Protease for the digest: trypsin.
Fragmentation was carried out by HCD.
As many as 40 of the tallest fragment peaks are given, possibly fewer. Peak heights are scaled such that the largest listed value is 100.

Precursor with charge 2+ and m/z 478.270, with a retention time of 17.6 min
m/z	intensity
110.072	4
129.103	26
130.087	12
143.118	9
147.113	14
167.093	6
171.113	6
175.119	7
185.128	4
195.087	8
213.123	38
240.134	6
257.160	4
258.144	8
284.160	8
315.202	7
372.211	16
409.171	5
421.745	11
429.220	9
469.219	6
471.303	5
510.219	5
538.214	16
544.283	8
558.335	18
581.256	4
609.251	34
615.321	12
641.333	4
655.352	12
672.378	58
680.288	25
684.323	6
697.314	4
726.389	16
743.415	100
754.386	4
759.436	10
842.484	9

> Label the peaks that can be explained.
y1 +K at 147.113, y3 +PA at 315.202, y4 +R at 471.303, y5 +S at 558.335, y6 +N at 672.378, y7 +A at 743.415, y7 2+ at 372.211, y8 +V at 842.484, y8 2+ at 421.745, b2 +(ac)-AV at 213.123, b3 +A at 284.160, b6 +NSR at 641.333, y1-H2O at 129.103, y1-NH3 at 130.087, y6-NH3 at 655.352, y7-NH3 at 726.389, a2 at 185.128, VA-CO internal at 143.118, VA internal at 171.113, ANSR internal at 429.220

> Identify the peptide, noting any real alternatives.
(ac)-AVANSRPAK, 99%